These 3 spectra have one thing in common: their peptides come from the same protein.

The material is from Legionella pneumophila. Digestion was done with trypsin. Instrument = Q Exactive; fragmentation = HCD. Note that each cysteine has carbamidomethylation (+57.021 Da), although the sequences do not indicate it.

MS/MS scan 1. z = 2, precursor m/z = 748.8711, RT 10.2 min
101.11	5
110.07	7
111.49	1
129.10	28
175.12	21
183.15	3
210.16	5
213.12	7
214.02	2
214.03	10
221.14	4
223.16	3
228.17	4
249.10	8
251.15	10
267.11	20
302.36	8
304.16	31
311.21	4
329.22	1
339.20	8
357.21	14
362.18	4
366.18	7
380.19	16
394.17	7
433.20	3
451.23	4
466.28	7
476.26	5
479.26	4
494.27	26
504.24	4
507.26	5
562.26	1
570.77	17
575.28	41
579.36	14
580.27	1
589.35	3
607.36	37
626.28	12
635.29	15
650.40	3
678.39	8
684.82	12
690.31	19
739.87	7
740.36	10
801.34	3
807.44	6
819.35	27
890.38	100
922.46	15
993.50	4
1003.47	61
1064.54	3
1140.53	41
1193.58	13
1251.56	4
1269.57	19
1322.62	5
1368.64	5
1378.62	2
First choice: KVEHLAEDAAEER (prob. 0.99)
Peak identities: [(101.11, "a_1"), (110.07, "imm. H"), (175.12, "y_1"), (210.16, "b_2-H2O"), (223.16, "HL-CO internal"), (228.17, "b_2"), (249.10, "EH-H2O internal"), (251.15, "HL internal"), (267.11, "EH internal"), (304.16, "y_2"), (329.22, "a_3"), (339.20, "b_3-H2O"), (357.21, "b_3"), (362.18, "EHL-H2O internal"), (366.18, "VEH internal"), (380.19, "EHL internal"), (433.20, "y_3"), (451.23, "EHLA internal"), (466.28, "a_4"), (476.26, "b_4-H2O"), (479.26, "VEHL internal"), (494.27, "b_4"), (504.24, "y_4"), (570.77, "y_10^2"), (575.28, "y_5"), (579.36, "a_5"), (589.35, "b_5-H2O"), (607.36, "b_5"), (626.28, "y_11-H2O^2"), (635.29, "y_11^2"), (650.40, "a_6"), (678.39, "b_6"), (684.82, "y_12^2"), (690.31, "y_6"), (739.87, "prec-H2O^2"), (740.36, "prec-NH3^2"), (801.34, "y_7-H2O"), (807.44, "b_7"), (819.35, "y_7"), (890.38, "y_8"), (922.46, "b_8"), (993.50, "b_9"), (1003.47, "y_9"), (1064.54, "b_10"), (1140.53, "y_10"), (1193.58, "b_11"), (1251.56, "y_11-H2O"), (1269.57, "y_11"), (1322.62, "b_12"), (1368.64, "y_12")]

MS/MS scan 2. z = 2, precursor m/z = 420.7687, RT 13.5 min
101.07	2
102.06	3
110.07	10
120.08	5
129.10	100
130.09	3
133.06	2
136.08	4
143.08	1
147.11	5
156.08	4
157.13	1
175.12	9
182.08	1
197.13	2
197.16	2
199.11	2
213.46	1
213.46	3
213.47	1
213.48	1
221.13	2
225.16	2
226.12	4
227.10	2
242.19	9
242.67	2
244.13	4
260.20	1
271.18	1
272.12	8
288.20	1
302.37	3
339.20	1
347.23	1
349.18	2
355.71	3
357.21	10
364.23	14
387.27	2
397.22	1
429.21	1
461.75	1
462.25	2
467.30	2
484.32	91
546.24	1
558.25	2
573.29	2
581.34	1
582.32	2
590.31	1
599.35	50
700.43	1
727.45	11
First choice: IKDPVLR (prob. 0.99)
Peak identities: [(175.12, "y_1"), (197.13, "PV internal"), (225.16, "b_2-NH3"), (242.19, "b_2"), (242.67, "y_4^2"), (271.18, "y_2-NH3"), (288.20, "y_2"), (339.20, "b_3-H2O"), (355.71, "y_6-NH3^2"), (357.21, "b_3"), (364.23, "y_6^2"), (387.27, "y_3"), (467.30, "y_4-NH3"), (484.32, "y_4"), (581.34, "y_5-H2O"), (582.32, "y_5-NH3"), (599.35, "y_5"), (727.45, "y_6")]
Probably co-isolated: KDNAELQDSLK, 3+, precursor 420.89. Ions: y_1 147.11, b_2 244.13, y_2 260.20, y_3 347.23, b_4 429.21, y_4 462.25, b_5 558.25, y_5 590.31

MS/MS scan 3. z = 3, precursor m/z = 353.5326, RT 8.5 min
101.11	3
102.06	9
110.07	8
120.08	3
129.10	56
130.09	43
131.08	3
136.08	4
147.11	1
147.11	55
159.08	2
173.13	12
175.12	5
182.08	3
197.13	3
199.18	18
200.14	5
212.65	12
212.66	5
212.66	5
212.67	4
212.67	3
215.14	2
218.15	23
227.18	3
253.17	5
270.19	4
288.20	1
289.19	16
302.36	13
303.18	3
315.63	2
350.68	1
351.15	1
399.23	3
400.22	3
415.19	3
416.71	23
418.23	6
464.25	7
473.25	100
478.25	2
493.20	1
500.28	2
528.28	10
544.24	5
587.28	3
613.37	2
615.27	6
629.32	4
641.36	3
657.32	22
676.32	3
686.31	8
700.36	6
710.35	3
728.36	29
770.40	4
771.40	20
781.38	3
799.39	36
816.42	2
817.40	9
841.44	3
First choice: ILREEEAAK (prob. 0.99)
Peak identities: [(101.11, "imm. K"), (102.06, "imm. E"), (129.10, "y_1-H2O"), (130.09, "y_1-NH3"), (147.11, "y_1"), (199.18, "a_2"), (200.14, "y_2-H2O"), (218.15, "y_2"), (227.18, "b_2"), (270.19, "LR internal"), (289.19, "y_3"), (399.23, "LRE internal"), (400.22, "y_4-H2O"), (415.19, "REE internal"), (416.71, "y_7^2"), (418.23, "y_4"), (464.25, "y_8-H2O^2"), (473.25, "y_8^2"), (528.28, "LREE internal"), (544.24, "REEE internal"), (613.37, "a_5"), (641.36, "b_5"), (676.32, "y_6"), (770.40, "b_6"), (841.44, "b_7")]

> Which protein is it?
ATP-dependent protease ATPase subunit HslU (hslU, Q5ZXU0).

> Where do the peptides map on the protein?
IKDPVLR (39-45), KVEHLAEDAAEER (118-130), ILREEEAAK (221-229).

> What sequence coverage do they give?
Covered: 29 of 441 residues = 7%.